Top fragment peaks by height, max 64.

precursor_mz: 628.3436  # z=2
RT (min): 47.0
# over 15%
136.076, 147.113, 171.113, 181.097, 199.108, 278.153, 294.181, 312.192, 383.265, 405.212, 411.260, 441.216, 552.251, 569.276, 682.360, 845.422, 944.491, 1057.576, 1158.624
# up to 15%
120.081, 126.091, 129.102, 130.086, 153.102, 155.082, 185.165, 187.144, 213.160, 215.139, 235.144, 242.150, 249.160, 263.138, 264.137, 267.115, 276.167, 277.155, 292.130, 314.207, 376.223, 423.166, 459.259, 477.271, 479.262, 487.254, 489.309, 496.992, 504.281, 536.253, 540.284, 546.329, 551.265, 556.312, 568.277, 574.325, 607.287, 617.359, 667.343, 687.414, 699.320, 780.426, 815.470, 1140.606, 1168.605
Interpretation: PTLVYIQYMK - 0.99
Elemental formula: C60H94N12O15S | Mass error: +3.5 ppm | Matched intensity: 94%
Fragment assignments: y6 845.422, b2-H2O 181.097, y8 1057.576, y7 944.491, b2 199.108, a2 171.113, b3-H2O 294.181, b3 312.192, y9 1158.624, y3 441.216, y4 569.276, y5 682.360, YIQ internal 405.212, a4 383.265, immonium Y 136.076, y4-NH3 552.251, b4 411.260, y1 147.113, y2 278.153, LVY internal 376.223, TL-CO internal 187.144, b5 574.325, YIQY internal 568.277, y4-H2O 551.265, y1-H2O 129.102, TL internal 215.139, IQ internal 242.150, LV-CO internal 185.165, y1-NH3 130.086, VY internal 263.138, b7 815.470, LV internal 213.160, TLV internal 314.207, YI-CO internal 249.160, TLVY internal 477.271, VYIQ internal 504.281, QY internal 292.130, a5 546.329, YI internal 277.155, QYM internal 423.166, IQYM internal 536.253, b6 687.414, b5-H2O 556.312, LVYI internal 489.309, VY-CO internal 235.144, QY-CO internal 264.137, y9-H2O 1140.606

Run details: Source species: Homo sapiens. Fragmented using HCD.